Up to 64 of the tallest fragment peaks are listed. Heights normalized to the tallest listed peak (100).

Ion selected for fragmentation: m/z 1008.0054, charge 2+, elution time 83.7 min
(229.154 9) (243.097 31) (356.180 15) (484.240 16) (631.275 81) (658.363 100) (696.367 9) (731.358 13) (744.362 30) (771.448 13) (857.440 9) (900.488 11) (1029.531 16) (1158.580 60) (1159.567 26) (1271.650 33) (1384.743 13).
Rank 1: (+42.01)-AELQM(+15.99)LLEEEIPSGK(+114.04)R (0.99)
Formula: C85H143N23O31S; Matched intensity: 88%; Backbone bonds with an ion: 10 of 15; Species: Mus musculus; Measured neutral mass: 2013.996 Da; Stretches of unproven order: A1-E2, P12-R16
Matched peaks:
(229.154 9)(?) (243.097 31)(b(2)) (356.180 15)(b(3)) (484.240 16)(b(4)) (631.275 81)(b(5)) (658.363 100)(y(5)) (696.367 9)(?) (731.358 13)(?) (744.362 30)(b(6)) (771.448 13)(y(6)) (857.440 9)(b(7)) (900.488 11)(y(7)) (1029.531 16)(y(8)) (1158.580 60)(y(9)) (1159.567 26)(?) (1271.650 33)(y(10)) (1384.743 13)(y(11)).

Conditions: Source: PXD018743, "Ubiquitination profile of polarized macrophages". organism=Mus musculus. Proteins were proteolysed with trypsin. Acquisition: HCD on Q Exactive.